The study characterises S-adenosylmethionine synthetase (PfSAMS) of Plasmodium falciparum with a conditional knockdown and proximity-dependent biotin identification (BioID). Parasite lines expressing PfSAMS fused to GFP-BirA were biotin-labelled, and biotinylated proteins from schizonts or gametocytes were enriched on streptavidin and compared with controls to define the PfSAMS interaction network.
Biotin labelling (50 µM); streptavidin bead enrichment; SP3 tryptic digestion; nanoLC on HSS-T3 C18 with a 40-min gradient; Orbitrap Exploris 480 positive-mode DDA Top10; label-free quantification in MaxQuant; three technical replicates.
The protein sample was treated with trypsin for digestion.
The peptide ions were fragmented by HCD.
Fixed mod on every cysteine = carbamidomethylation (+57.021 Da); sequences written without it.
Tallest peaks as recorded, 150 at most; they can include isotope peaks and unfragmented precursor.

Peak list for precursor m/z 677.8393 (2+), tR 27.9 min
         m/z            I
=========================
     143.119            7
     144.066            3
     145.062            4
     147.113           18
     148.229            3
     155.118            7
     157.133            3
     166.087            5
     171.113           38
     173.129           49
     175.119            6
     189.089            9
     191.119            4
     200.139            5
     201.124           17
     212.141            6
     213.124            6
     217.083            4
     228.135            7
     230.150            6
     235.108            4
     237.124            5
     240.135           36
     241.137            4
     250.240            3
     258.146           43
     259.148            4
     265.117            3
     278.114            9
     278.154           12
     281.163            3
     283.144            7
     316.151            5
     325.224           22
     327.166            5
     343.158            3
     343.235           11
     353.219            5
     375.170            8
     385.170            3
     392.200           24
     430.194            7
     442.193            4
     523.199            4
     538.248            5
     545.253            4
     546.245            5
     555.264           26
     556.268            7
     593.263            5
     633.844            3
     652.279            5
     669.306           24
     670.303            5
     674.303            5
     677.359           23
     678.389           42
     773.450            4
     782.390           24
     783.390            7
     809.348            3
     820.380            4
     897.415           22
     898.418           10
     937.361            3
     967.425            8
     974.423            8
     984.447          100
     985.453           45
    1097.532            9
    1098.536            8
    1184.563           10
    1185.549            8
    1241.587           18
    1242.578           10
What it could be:
1. LGSISDLNYNMK | 99%
Chemical formula: C58H95N15O20S
Precursor mass error: +3.1 ppm
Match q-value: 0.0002
Precursor neutral mass: 1353.664 Da
Order taken from the database: none
Fragment ions:
mz,ion
143.119,a2
145.062,int(GS)
147.113,y1
171.113,b2
173.129,int(SI-CO)
200.139,int(LN-CO)
201.124,int(SI)
228.135,int(LN)
230.150,a3
240.135,b3-H2O
241.137,b3-H2O M+1
258.146,b3
259.148,b3 M+1
278.114,int(NY)
278.154,y2
316.151,int(ISD)
353.219,b4-H2O
375.170,y3-NH3
392.200,y3
430.194,int(SDLN)
523.199,int(NYNM)
555.264,y4
556.268,y4 M+1
652.279,y5-NH3
669.306,y5
670.303,y5 M+1
782.390,y6
783.390,y6 M+1
897.415,y7
898.418,y7 M+1
967.425,y8-NH3
984.447,y8
985.453,y8 M+1
1097.532,y9
1098.536,y9 M+1
1184.563,y10
1241.587,y11